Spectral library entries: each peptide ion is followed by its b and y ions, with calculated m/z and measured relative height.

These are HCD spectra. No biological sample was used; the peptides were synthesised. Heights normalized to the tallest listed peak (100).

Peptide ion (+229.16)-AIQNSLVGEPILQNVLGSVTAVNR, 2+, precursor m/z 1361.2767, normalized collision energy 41
175.119:16 (y1)
289.162:5 (y2)
301.207:100 (b1)
388.230:5 (y3)
414.291:58 (b2)
459.267:9 (y4)
542.350:40 (b3)
560.315:7 (y5)
656.393:39 (b4)
659.383:5 (y6)
742.433:3 (y14 2+)
743.425:53 (b5)
746.416:4 (y7)
803.437:11 (y8)
856.509:34 (b6)
916.521:10 (y9)
955.577:19 (b7)
1012.599:9 (b8)
1015.589:5 (y10)
1129.632:6 (y11)
1141.641:14 (b9)
1238.694:1 (b10)
1257.691:3 (y12)
1351.778:1 (b11)
1370.775:4 (y13)
1580.912:13 (y15)
1766.976:4 (y17)

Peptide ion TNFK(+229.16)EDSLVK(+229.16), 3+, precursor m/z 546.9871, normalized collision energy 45
216.098:36 (b2)
363.166:2 (b3)
376.276:100 (y1)
475.344:75 (y2)
588.428:16 (y3)
638.897:3 (y7 2+)
675.460:22 (y4)
712.432:2 (y8 2+)
720.424:4 (b4)
790.487:6 (y5)
849.467:2 (b5)
919.530:4 (y6)
964.494:4 (b6)

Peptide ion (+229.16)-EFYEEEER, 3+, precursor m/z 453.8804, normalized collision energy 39
175.119:100 (y1)
304.162:68 (y2)
433.204:36 (y3)
562.247:30 (y4)
669.345:6 (b3)
691.289:20 (y5)
798.387:4 (b4)
854.353:3 (y6)

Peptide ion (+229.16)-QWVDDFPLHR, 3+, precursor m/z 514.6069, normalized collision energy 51
120.081:96 (imm(F))
175.119:49 (y1)
261.661:2 (y4 2+)
312.178:16 (y2)
358.229:100 (b1)
425.262:17 (y3)
522.315:26 (y4)
544.308:26 (b2)
643.377:3 (b3)
669.383:5 (y5)
758.403:6 (b4)
873.430:6 (b5)

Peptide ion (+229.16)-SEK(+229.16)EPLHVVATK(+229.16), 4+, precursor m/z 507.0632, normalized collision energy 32
376.276:7 (y1)
427.252:61 (b7 3+)
442.282:2 (y6 2+)
460.275:18 (b8 3+)
466.776:13 (b4 2+)
477.323:17 (y2)
493.297:8 (b9 3+)
515.303:6 (b5 2+)
516.977:4 (b10 3+)
547.350:2 (y8 2+)
548.361:41 (y3)
571.845:100 (b6 2+)
640.374:32 (b7 2+)
647.429:43 (y4)
689.908:3 (b8 2+)
746.497:8 (y5)

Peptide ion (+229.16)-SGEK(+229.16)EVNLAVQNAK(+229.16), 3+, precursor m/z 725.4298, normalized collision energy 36
317.202:6 (b1)
345.211:2 (y4 2+)
374.224:2 (b2)
376.276:30 (y1)
430.766:4 (b4 2+)
447.313:25 (y2)
495.287:33 (b5 2+)
503.266:7 (b3)
544.821:20 (b6 2+)
561.356:42 (y3)
601.843:90 (b7 2+)
657.883:7 (y10 2+)
658.385:71 (b8 2+)
689.414:47 (y4)
693.903:100 (b9 2+)
743.438:33 (b10 2+)
788.483:25 (y5)
807.467:12 (b11 2+)
836.512:3 (y11 2+)
859.520:18 (y6)
860.524:7 (b4)
864.488:7 (b12 2+)
900.007:3 (b13 2+)
929.544:4 (y13 2+)
972.604:5 (y7)
989.567:3 (b5)
1086.647:5 (y8)
1088.635:2 (b6)
1185.715:2 (y9)
1202.678:4 (b7)
1315.762:2 (b8)
1386.799:3 (b9)
1485.868:1 (b10)

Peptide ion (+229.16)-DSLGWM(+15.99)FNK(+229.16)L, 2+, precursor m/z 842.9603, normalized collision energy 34
345.197:100 (b1)
432.229:88 (b2)
489.360:34 (y2)
545.313:60 (b3)
602.335:76 (b4)
603.403:27 (y3)
750.471:45 (y4)
777.413:14 (b9 2+)
788.414:62 (b5)
897.507:8 (y5)
935.449:8 (b6)
1140.607:9 (y7)
1196.561:3 (b8)